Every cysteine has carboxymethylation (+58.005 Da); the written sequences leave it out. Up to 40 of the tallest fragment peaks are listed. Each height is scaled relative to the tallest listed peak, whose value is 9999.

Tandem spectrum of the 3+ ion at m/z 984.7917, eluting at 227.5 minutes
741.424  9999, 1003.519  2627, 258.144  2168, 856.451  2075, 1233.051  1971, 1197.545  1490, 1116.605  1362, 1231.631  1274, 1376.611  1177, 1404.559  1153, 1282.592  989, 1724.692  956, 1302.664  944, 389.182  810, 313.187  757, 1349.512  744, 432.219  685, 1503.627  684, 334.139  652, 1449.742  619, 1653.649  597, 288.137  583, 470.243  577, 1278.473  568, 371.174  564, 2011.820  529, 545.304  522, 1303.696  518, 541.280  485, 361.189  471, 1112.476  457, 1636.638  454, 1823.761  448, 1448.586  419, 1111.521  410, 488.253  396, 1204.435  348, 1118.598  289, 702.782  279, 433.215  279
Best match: TVGMVAGDEETYEVFADLFDPVIQER with a sodium ion in place of a proton (+21.982 Da) (unlocalised) (good)
Measured neutral mass: 2951.353 Da
Annotation: {"y6": 741.42, "y8": 1003.52, "b3": 258.14, "y7": 856.45, "y21^2+": 1233.05, "y20^2+": 1197.55, "y9": 1116.61, "y10": 1231.63, "y24^2+": 1376.61, "b13": 1404.56, "y22^2+": 1282.59, "y11": 1302.66, "b4": 389.18, "y3": 432.22, "b14": 1503.63, "int FAD": 334.14, "y12": 1449.74, "int VGM": 288.14, "b5-H2O": 470.24, "b4-H2O": 371.17, "y4": 545.30, "b6-H2O": 541.28, "a4": 361.19, "y18^2+": 1111.52, "b5": 488.25}

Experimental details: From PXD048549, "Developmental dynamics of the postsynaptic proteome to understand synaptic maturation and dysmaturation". The study covers Callithrix jacchus and Mus musculus. Postsynaptic density purified by differential and sucrose gradient centrifugation; reduction, carboxymethylation, desalting, trypsin digestion; nano-LC C18 250 min gradient on Q Exactive HF-X, positive mode, top-10 data-dependent acquisition, label-free quantification. Sample details: health: normal; time: adult; extract: postsynaptic density fraction. The sample was digested using trypsin. Instrument: Q Exactive HF-X (fragmentation by HCD).